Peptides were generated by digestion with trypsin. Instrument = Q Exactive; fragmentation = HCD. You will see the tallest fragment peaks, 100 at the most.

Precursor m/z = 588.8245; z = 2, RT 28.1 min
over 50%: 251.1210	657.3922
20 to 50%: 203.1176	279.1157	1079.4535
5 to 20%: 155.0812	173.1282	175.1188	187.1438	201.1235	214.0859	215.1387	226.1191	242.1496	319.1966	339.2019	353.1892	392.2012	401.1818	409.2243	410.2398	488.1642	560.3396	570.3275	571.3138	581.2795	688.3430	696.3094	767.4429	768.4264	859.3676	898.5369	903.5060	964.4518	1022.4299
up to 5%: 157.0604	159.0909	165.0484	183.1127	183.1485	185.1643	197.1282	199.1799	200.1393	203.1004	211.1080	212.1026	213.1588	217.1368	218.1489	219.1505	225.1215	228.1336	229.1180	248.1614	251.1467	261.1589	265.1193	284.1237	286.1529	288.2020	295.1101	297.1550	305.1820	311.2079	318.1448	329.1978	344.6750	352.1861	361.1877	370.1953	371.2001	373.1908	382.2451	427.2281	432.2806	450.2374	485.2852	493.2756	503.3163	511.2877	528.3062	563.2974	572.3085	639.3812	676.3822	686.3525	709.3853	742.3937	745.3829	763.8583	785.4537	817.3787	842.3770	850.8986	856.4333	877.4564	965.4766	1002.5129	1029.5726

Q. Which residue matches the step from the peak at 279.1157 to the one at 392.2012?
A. Spacing 113.0855 -> leucine or isoleucine (L/I), residue mass 113.0841.

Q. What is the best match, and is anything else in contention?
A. FMLQPGALATK
Match confidence: 0.99
Close rivals: none in contention

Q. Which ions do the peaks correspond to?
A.
- 657.3922: y(7)
- 251.1210: a(2)
- 279.1157: b(2)
- 898.5369: y(9)
- 768.4264: y(8)-NH3
- 242.1496: GAL internal
- 410.2398: PGALA internal
- 392.2012: b(3)
- 560.3396: y(6)
- 767.4429: y(8)-H2O
- 226.1191: PGA internal
- 319.1966: y(3)
- 339.2019: LQP internal
- 639.3812: y(7)-H2O
- 785.4537: y(8)
- 373.1908: MLQ internal
- 329.1978: y(7)(2+)
- 432.2806: y(4)
- 1029.5726: y(10)
- 511.2877: PGALAT internal
- 248.1614: y(2)
- 503.3163: y(5)

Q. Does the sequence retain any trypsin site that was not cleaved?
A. No, none.

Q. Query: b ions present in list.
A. b2 and b3.

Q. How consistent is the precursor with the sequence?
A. The calculated m/z is 588.8259, so the error is -2.4 ppm.